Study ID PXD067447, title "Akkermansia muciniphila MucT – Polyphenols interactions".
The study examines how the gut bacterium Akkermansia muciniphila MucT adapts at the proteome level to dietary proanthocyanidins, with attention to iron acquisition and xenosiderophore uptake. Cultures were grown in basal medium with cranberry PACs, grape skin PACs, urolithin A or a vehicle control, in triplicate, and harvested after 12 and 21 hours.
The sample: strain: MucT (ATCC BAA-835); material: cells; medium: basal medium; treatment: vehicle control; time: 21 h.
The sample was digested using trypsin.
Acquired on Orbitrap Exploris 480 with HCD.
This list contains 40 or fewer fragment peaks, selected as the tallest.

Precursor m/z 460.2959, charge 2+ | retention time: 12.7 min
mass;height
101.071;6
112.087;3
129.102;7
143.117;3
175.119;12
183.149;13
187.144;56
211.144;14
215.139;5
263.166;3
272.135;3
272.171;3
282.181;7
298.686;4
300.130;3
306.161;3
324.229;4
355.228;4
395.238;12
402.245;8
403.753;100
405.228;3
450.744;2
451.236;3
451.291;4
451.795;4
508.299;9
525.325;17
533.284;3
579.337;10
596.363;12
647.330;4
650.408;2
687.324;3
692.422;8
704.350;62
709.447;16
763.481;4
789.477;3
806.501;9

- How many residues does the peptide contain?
  8 residues long.

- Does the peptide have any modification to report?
  Modifications to report: none.

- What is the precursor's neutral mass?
  It is 918.577 Da, since (m/z − 1.00728) × 2 gives that value.

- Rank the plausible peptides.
  LPLAPRPR
Confidence: 99%

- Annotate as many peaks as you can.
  [(112.09, "Imm-R-NH3"), (175.12, "y1"), (183.15, "a2"), (211.14, "b2"), (263.17, "y4²⁺"), (272.17, "y2"), (282.18, "int PLA"), (298.69, "y5²⁺"), (324.23, "b3"), (355.23, "y6²⁺"), (395.24, "y7-NH3²⁺"), (403.75, "y7²⁺"), (451.29, "prec-H2O²⁺"), (508.30, "y4-NH3"), (525.33, "y4"), (579.34, "y5-NH3"), (596.36, "y5"), (692.42, "y6-NH3"), (709.45, "y6"), (789.48, "y7-NH3"), (806.50, "y7")]

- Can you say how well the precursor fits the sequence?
  The calculated m/z is 460.2954, so the error is +1.0 ppm.